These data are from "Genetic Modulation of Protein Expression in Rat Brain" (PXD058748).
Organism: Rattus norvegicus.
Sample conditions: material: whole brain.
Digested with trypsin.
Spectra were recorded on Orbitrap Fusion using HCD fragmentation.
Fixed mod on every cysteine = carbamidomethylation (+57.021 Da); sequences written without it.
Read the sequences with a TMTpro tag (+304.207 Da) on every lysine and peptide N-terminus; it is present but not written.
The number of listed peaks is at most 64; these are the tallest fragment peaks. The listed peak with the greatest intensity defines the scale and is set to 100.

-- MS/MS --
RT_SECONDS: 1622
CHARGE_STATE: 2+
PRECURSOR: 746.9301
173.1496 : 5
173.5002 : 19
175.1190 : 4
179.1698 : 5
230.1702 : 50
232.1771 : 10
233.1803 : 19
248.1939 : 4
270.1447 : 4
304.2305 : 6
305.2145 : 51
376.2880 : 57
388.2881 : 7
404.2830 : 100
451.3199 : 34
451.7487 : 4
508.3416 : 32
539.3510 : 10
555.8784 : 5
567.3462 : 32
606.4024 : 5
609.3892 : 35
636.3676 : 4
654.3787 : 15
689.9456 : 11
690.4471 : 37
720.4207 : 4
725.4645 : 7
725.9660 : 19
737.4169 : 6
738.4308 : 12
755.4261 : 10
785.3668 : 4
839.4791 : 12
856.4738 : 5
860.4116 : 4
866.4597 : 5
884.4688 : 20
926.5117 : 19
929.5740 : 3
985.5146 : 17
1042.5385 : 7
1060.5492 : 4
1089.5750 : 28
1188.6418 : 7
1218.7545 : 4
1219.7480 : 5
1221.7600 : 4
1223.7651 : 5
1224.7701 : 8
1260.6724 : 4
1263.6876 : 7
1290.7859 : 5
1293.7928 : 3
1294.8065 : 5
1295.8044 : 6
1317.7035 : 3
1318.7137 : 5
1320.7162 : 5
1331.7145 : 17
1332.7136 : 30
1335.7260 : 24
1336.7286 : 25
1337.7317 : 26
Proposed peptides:
  VYSTETGK - high
Modifications: only the fixed ones
Molecular formula: C54[13C]14H111N11[15N]4O21
Precursor mass error: +1.8 ppm
Backbone bonds with an ion: 7 of 7
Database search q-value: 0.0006
Source protein: Neurobeachin (Nbea, A0A8I6AP41)
Location: 2714-2721
Protein's organism: Rattus norvegicus
Precursor neutral mass: 1491.846 Da
Peak assignments: 451.3199 = y1, 508.3416 = y2, 609.3892 = y3, 738.4308 = y4, 839.4791 = y5, 926.5117 = y6, 1089.5750 = y7, 404.2830 = b1, 567.3462 = b2, 654.3787 = b3, 755.4261 = b4, 884.4688 = b5, 985.5146 = b6, 1042.5385 = b7, 720.4207 = y4-H2O, 636.3676 = b3-H2O, 737.4169 = b4-H2O, 866.4597 = b5-H2O, 376.2880 = a1, 539.3510 = a2, 856.4738 = a5, 305.2145 = intact tag